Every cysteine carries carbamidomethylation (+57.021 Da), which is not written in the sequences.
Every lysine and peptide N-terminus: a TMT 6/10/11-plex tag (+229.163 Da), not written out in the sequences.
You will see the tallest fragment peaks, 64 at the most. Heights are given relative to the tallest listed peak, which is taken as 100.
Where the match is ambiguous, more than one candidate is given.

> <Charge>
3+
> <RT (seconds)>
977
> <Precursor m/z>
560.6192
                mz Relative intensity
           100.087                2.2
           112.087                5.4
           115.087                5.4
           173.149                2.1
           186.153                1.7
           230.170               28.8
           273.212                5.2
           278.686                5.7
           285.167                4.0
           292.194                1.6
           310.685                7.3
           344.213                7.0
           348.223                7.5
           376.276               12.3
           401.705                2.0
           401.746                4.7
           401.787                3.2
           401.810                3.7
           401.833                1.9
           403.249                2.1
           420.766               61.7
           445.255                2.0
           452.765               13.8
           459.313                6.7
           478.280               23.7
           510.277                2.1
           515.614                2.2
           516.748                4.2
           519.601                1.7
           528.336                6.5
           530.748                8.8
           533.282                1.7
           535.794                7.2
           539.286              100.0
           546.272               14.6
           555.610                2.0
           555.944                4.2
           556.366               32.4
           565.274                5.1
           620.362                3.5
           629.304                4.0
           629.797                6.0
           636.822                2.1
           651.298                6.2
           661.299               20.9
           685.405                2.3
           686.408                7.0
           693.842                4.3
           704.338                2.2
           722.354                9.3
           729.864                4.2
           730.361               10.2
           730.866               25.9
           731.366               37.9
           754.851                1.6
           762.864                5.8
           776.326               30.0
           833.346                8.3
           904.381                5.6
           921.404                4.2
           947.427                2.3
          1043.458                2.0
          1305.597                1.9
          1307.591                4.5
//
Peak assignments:
112.087: imm R-NH3
230.170: whole tag
278.686: y3-CH4SO++
285.167: int GAR
310.685: y3++
344.213: b1
376.276: y1
403.249: a2
420.766: y6-CH4SO++
452.765: y6++
459.313: y2-CH4SO
478.280: y7-CH4SO++
510.277: y7++
530.748: b8++
539.286: precursor-CH4SO+++
546.272: b3
556.366: y3-CH4SO
620.362: y3
661.299: b4
776.326: b5
833.346: b6
904.381: b7
1043.458: b8-NH3
Likeliest peptide: NSDDDGARPM(+15.99)K
Match confidence: 0.99
Elemental formula: C62[13C]8H116N18[15N]2O25S
Calculated mass: 1678.8350 Da
Mass error: +0.4 ppm
Bond coverage: 8 of 10
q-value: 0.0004
Stretches of unproven order: S2-D3, P9-M10

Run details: The sample under study is from Rattus norvegicus. Thermal proteome profiling is applied to tissues from animals dosed with the histone deacetylase inhibitor panobinostat, and to whole blood, to map proteome-wide thermal stability and organ-specific target and off-target engagement. Samples heated across a temperature range are multiplexed with TMT10 labels, so each run holds several temperature points. The digestion used trypsin. The fragmentation method was HCD, and the measurements were made on Q Exactive.